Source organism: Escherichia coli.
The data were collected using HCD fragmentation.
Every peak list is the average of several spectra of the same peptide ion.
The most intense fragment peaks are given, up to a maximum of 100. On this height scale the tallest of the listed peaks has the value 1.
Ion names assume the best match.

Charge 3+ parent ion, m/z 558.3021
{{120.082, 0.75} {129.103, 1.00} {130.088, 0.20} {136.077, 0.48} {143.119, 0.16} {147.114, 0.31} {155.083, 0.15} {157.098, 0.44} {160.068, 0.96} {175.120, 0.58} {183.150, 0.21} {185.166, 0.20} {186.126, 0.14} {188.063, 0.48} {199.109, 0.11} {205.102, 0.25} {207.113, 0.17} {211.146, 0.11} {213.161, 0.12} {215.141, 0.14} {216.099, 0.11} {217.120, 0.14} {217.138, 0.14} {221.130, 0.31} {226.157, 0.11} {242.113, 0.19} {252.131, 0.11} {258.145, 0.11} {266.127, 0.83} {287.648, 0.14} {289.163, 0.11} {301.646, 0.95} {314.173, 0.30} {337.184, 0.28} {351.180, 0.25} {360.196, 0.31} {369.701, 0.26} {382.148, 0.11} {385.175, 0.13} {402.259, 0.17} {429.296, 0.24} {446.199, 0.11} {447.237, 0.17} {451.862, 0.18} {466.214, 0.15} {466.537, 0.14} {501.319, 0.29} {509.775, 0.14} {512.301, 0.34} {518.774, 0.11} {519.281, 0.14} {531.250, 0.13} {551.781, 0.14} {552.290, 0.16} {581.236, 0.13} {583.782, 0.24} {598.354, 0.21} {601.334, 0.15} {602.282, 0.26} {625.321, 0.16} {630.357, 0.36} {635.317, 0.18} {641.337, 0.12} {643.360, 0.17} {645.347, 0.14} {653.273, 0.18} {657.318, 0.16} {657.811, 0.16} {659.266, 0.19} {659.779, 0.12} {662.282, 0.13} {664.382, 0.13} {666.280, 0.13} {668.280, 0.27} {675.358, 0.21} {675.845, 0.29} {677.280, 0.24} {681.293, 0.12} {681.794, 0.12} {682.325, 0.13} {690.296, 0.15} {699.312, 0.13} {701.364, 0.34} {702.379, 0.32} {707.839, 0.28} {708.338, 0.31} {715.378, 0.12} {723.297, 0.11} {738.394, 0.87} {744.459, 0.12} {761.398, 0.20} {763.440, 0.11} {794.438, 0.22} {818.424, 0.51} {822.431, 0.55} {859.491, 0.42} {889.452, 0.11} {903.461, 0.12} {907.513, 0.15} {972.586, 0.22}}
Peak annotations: y1 at 175.120; y5 at 641.337; y6 at 738.394; y6 2+ at 369.701; b5 at 512.301; b6 at 675.358; b7 at 822.431; a7 at 794.438; imm. F at 120.082; imm. Y at 136.077
Candidates:
1) ARGNIYFIPESHLR - probable, 90%
Molecular formula: C76H117N23O20
Bond coverage: 6 of 13